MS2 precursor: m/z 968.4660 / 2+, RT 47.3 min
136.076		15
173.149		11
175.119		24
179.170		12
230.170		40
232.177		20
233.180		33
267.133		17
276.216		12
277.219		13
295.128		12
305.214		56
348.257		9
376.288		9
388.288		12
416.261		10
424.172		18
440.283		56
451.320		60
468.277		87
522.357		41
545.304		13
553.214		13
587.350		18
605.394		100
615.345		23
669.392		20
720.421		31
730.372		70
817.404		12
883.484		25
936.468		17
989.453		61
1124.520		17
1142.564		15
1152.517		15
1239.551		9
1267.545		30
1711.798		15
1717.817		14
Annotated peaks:
immonium Y: 136.076
intact tag: 305.214
a1: 440.283
y1: 451.320
b1: 468.277
y2: 522.357
a2: 587.350
y3-CH4SO: 605.394
b2: 615.345
y3: 669.392
y4-CH4SO: 720.421
b3: 730.372
b4: 817.404
y5-CH4SO: 883.484
precursor-CH4SO++: 936.468
b6: 989.453
a7: 1124.520
y8-CH4SO: 1142.564
b7: 1152.517
a8: 1239.551
b8: 1267.545
Hits: {"[+304.2071]-YFDSGDYN[+0.9840]M[+15.9949]AK[+304.2071]": "near certain"}
Mods: a TMTpro tag on the N-terminus, deamidation on N8, oxidation on M9 and a TMTpro tag on K11
Error: -2.2 ppm
Explained intensity: 72%
Precursor neutral mass: 1934.917 Da
Order not fixed by the main ion series: G5-D6

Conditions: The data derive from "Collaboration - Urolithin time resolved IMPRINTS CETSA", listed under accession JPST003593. Sampled organism(s): Homo sapiens. The sample: strain: HEK293; material: cells; fraction: 8. Proteins were subjected to digestion with trypsin. Spectra were recorded on Q Exactive using HCD fragmentation.